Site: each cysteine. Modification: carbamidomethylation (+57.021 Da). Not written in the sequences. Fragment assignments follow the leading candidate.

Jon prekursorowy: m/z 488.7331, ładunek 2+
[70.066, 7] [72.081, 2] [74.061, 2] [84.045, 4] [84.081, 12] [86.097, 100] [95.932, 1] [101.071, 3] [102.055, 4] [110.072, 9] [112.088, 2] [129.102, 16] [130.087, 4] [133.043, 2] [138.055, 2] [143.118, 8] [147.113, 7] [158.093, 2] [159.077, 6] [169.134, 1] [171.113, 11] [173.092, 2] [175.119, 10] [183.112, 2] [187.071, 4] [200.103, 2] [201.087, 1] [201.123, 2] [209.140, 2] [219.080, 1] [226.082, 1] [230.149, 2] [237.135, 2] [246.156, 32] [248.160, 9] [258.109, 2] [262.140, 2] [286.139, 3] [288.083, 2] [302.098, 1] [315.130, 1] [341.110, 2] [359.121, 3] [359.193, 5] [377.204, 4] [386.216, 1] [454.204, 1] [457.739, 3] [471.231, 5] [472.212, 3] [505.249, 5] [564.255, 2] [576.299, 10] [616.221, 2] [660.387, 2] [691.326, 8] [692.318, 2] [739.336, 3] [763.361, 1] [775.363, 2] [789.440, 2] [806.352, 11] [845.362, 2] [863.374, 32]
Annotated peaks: 74.06 is immonium T, 84.05 is immonium E-H2O, 84.08 is immonium K-NH3, 86.10 is immonium L/I, 101.07 is immonium Q, 102.06 is immonium E, 129.10 is y1-H2O, 130.09 is y1-NH3, 143.12 is a2, 147.11 is y1, 159.08 is int DA-CO, 171.11 is b2, 187.07 is int DA, 200.10 is int AQ, 230.15 is y2-H2O, 248.16 is y2, 258.11 is int QE, 286.14 is b3, 288.08 is int GDD, 302.10 is int DDA, 315.13 is int DAQ, 359.12 is int GDDA, 359.19 is y3-H2O, 377.20 is y3, 576.30 is y5, 691.33 is y6, 806.35 is y7, 845.36 is y8-H2O, 863.37 is y8
Possible peptides:
* LGDDAQETK (prob. 99%)
Backbone bonds with an ion: 7 of 8
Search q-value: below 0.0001
Source protein: SEC14 domain and spectrin repeat-containing protein 1 (Sestd1, Q80UK0)
Taxon: Mus musculus
Observed mass: 975.452 Da
Residues the ladder does not order: A5-Q6

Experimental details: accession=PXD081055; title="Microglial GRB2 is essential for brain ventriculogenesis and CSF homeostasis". The sample was obtained from Mus musculus. The sample: material: whole brain; genotype: microglia-specific Grb2 knockout (Cx3cr1-Cre Grb2 fl/fl); health: hydrocephalus. Enzyme used for proteolysis: trypsin. The measurements used Q Exactive Plus as the mass spectrometer and HCD for fragmentation.